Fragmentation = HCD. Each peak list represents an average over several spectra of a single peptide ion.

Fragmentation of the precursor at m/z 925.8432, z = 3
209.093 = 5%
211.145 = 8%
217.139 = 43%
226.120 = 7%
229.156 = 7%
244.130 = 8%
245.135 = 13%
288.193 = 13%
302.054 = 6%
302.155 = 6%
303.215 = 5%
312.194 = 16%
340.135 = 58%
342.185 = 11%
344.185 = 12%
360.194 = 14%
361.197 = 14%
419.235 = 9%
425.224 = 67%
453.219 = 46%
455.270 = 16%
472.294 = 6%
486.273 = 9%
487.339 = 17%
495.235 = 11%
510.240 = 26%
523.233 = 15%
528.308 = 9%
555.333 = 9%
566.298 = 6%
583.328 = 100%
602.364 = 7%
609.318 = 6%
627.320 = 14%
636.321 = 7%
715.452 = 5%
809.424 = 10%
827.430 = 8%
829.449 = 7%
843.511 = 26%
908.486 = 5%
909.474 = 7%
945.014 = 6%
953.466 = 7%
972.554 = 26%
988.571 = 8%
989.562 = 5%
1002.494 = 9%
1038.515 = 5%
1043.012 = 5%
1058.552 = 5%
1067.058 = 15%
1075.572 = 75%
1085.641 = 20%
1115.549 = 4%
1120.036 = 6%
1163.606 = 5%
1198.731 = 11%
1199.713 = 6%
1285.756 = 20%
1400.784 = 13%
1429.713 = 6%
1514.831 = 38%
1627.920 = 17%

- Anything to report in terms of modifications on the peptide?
  No modifications to list.

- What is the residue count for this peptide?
  Residue count: 25.

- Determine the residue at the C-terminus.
  Arginine, symbol R.

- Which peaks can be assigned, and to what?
  303.215: y2 +KR
487.339: y4 +AL
602.364: y5 +D
715.452: y6 +I
843.511: y8 +GA
972.554: y9 +E
1085.641: y10 +L
1198.731: y11 +L
1285.756: y12 +S
1400.784: y13 +D
1514.831: y14 +N
1627.920: y15 +I
945.014: y17^2+ +NF
1075.572: y19^2+ +FN
1067.058: y19-NH3^2+
523.233: internal-FNNF

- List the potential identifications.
  AITIARFNNFINDSLLEGAIDALKR
Certainty: 99%

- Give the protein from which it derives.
  6,7-dimethyl-8-ribityllumazine synthase (ribE, P61714), residues 16 to 40.

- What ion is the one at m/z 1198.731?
  The peak at m/z 1198.731 is the ion y11, which here means the last 11 residues (LLEGAIDALKR), charge 1+.

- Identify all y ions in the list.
  y2, y4, y5, y6, y8, y9, y10, y11, y12, y13, y14, y15, y17 and y19.